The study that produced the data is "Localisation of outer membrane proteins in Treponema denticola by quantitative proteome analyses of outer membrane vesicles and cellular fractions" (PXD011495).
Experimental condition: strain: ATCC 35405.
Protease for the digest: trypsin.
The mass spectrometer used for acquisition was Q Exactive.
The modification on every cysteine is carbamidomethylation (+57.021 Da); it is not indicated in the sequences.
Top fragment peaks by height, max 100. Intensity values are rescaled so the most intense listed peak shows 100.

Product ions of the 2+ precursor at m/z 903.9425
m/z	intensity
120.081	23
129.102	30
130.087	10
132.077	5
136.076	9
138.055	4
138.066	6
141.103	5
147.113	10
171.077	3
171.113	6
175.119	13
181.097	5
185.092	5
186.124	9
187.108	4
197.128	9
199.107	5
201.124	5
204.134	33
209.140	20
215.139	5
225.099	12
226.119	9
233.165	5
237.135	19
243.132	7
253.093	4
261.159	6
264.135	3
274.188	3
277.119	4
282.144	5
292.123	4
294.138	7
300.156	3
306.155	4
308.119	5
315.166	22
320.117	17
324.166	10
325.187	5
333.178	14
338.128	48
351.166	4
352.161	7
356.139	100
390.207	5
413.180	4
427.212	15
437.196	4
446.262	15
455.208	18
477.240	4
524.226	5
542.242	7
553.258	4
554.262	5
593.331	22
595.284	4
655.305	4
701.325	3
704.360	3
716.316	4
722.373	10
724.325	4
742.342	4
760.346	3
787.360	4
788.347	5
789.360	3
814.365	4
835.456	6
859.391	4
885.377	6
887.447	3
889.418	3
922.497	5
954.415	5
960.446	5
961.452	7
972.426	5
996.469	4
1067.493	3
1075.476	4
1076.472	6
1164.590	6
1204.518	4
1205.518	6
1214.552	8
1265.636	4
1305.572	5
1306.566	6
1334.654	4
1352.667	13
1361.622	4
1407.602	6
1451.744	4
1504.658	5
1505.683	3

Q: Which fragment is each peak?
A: 147.113 y1 +K; 204.134 y2 +G; 333.178 y3 +E; 446.262 y4 +L; 593.331 y5 +F; 722.373 y6 +E; 835.456 y7 +L; 922.497 y8 +S; 1164.590 y12; 1265.636 y13 +T; 1352.667 y14 +S; 1451.744 y15 +V; 356.139 b3 +MSH; 455.208 b4 +V; 542.242 b5 +S; 972.426 b11; 1214.552 b13 +LE; 1361.622 b14 +F; 129.102 y1-H2O; 130.087 y1-NH3; 186.124 y2-H2O; 187.108 y2-NH3; 315.166 y3-H2O; 704.360 y6-H2O; 1334.654 y14-H2O; 338.128 b3-H2O; 437.196 b4-H2O; 524.226 b5-H2O; 954.415 b11-H2O; 1067.493 b12-H2O; 427.212 a4; 201.124 internal SL; 209.140 internal HV-CO; 215.139 internal LE-CO; 225.099 internal SH; 233.165 internal FL-CO; 237.135 internal HV; 243.132 internal LE; 261.159 internal FL; 277.119 internal EF; 282.144 internal LEG-H2O; 300.156 internal LEG; 306.155 internal SHV-H2O; 324.166 internal SHV; 120.081 imm. F

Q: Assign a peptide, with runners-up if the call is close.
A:
* MSHVSTGGGASLEFLEGK (prob. 0.99)

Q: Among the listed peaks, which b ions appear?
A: b3, b4, b5, b11, b13 and b14.

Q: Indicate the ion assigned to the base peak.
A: The ion at m/z 356.139 is b3, corresponding to the first 3 residues (MSH), charge 1+.